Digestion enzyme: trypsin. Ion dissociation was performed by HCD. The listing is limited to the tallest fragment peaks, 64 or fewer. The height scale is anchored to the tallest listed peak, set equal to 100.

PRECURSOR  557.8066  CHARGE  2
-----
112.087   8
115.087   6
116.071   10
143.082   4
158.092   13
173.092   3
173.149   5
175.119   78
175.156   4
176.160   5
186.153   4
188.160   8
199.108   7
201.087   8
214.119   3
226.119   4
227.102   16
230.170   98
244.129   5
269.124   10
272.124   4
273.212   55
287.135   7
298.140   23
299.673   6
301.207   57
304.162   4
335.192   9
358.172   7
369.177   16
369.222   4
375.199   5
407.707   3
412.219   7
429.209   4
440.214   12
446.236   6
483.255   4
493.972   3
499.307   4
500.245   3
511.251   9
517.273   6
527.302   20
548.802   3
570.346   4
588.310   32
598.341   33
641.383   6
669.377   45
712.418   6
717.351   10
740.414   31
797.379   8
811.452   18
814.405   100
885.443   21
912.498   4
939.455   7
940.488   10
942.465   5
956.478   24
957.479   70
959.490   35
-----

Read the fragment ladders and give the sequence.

Precursor neutral mass is 1113.599 Da (m/z 557.8066, charge state 2+).

Reading the y ions from the C-terminus, with water plus a proton (19.018) as the start:
y1 175.119: +156.101 = R
y2 304.162: +129.043 = E
y3 375.199: +71.037 = A
y4 446.236: +71.037 = A
y5 517.273: +71.037 = A
y6 588.310: +71.037 = A
y7 717.351: +129.041 = E
y8 814.405: +97.054 = P
From the final y ion to the whole peptide (MH+): 300.20 = A with the terminal +229.16

Starting from a proton (1.007), the b series reads from the N-terminus:
b1 301.207: +300.200 = A with the terminal +229.16
b3 527.302: +226.095 = maybe E + P; order not shown
b4 598.341: +71.039 = A
b5 669.377: +71.036 = A
b6 740.414: +71.037 = A
b7 811.452: +71.038 = A
b8 940.488: +129.036 = E
Taking water and the last b ion from MH+ leaves 156.11 = R

Peptide matched to the spectrum: [TMT6plex]-APEAAAAER, computed mass 1113.598 Da.

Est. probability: 0.99
Fragment ions: 112.09: Imm-R-NH3; 115.09: internal AA-CO; 143.08: internal AA; 158.09: y1-NH3; 173.09: internal EA-CO; 175.12: y1; 199.11: internal PE-CO; 201.09: internal EA; 214.12: internal AAA; 227.10: internal PE; 230.17: tag ion; 272.12: internal EAA; 273.21: a1; 287.14: y2-NH3; 298.14: internal PEA; 301.21: b1; 304.16: y2; 358.17: y3-NH3; 369.18: internal PEAA; 375.20: y3; 407.71: y8++; 429.21: y4-NH3; 440.21: internal PEAAA; 446.24: y4; 499.31: a3; 500.25: y5-NH3; 511.25: internal PEAAAA; 517.27: y5; 527.30: b3; 548.80: prec-H2O++; 570.35: a4; 588.31: y6; 598.34: b4; 641.38: a5; 669.38: b5; 712.42: a6; 717.35: y7; 740.41: b6; 797.38: y8-NH3; 811.45: b7; 814.41: y8; 912.50: a8; 940.49: b8